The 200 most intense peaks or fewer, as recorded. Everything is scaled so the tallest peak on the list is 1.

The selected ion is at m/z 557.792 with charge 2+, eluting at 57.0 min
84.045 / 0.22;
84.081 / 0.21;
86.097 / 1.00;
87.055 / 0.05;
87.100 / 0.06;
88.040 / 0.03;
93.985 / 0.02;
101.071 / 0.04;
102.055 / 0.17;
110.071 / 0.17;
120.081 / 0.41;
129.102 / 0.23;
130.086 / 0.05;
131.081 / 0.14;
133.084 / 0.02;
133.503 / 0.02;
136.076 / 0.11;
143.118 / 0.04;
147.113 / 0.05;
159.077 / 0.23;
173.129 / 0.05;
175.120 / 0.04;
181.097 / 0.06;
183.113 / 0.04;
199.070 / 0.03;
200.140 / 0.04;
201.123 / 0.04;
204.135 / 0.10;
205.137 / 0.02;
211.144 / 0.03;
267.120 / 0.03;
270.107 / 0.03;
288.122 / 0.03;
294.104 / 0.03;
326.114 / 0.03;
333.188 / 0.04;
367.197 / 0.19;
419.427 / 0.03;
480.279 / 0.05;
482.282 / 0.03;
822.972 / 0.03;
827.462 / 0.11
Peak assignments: 147.113 [y1], 204.135 [y2], 367.197 [y3], 480.279 [y4], 827.462 [y7], 159.077 [b2], 288.122 [b3], 129.102 [y1-H2O], 130.086 [y1-NH3], 270.107 [b3-H2O], 131.081 [a2], 173.129 [internal SL-CO], 183.113 [internal SL-H2O], 201.123 [internal SL], 84.045 [imm(E-H2O)], 84.081 [imm(K-NH3)], 86.097 [imm(L/I)], 102.055 [imm(E)], 120.081 [imm(F)], 136.076 [imm(Y)], 87.100 [imm(L/I) isotope], 205.137 [y2 isotope]
Likeliest peptide: TGESLFIYGK
Probability correct: 99%
Modified residues: none
Molecular formula: C52H79N11O16
Intensity explained: 81%
Bond coverage: 6 of 9
Organism: Helicobacter pylori
Order not fixed by the main ion series: T1-G2, S4-F6

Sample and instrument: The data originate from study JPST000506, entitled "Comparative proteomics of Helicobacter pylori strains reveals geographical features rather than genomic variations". Protein digestion was performed with trypsin.